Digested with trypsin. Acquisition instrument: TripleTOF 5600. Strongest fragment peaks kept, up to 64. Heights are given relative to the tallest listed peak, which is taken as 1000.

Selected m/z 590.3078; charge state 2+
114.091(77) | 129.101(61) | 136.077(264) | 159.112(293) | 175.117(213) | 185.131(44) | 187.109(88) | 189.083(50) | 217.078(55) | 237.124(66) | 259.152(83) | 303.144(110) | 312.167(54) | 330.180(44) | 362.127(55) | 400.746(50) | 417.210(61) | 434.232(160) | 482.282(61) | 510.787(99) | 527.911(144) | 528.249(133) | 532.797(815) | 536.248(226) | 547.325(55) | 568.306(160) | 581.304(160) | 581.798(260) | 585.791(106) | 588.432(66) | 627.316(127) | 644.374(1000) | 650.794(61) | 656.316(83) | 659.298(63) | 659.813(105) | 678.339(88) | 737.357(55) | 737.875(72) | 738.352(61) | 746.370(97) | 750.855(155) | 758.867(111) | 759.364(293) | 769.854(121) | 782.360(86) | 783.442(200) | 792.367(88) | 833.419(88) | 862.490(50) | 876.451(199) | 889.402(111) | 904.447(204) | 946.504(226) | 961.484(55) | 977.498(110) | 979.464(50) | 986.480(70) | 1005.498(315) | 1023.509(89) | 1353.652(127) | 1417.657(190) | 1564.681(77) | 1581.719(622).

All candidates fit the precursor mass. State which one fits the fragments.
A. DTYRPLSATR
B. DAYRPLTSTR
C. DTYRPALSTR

Option A. A count of matched b and y ions gives 13 for A, 4 for B and 9 for C.

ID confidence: 99%
Annotation:
ion	m/z
y1	175.117
y4	434.232
y5	547.325
y6	644.374
y7^2	400.746
y9^2	532.797
b2	217.078
b4	536.248
b6	746.370
b7	833.419
b7^2	417.210
b8	904.447
b9	1005.498
y3-NH3	330.180
y7-NH3	783.442
y8-NH3	946.504
a2	189.083
a8	876.451
a9	977.498
precursor-H2O^2	581.304
precursor-NH3^2	581.798
imm(Y)	136.077